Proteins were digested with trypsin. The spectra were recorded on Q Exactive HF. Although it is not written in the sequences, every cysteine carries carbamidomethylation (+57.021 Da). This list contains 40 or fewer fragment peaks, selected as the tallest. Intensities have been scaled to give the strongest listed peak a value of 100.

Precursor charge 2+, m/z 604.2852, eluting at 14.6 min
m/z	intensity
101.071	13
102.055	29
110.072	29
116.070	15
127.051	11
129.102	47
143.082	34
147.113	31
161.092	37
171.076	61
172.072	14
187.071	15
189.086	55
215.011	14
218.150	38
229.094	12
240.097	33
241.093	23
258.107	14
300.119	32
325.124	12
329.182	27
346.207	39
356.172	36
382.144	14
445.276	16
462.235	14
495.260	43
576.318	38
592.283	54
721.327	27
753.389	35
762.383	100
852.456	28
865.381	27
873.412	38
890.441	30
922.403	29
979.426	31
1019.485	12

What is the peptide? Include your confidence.
STEQGEMVQAK
Probability: 99%
Could also be: none in contention

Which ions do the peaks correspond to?
147.113 y1
218.150 y2
346.207 y3
445.276 y4
576.318 y5
762.383 y7
890.441 y8
1019.485 y9
189.086 b2
129.102 y1-H2O
329.182 y3-NH3
873.412 y8-NH3
171.076 b2-H2O
300.119 b3-H2O
161.092 a2
187.071 internal GE
240.097 internal EQ-H2O
258.107 internal EQ
101.071 Imm-Q
102.055 Imm-E

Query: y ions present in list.
y1, y2, y3, y4, y5, y7, y8 and y9.

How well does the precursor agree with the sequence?
Since the calculated m/z is 604.2848, the error works out to +0.7 ppm.

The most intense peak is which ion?
Peak at m/z 762.383, assigned y7: the last 7 residues (GEMVQAK), charge 1+.

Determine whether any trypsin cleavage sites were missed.
Missed sites: 0.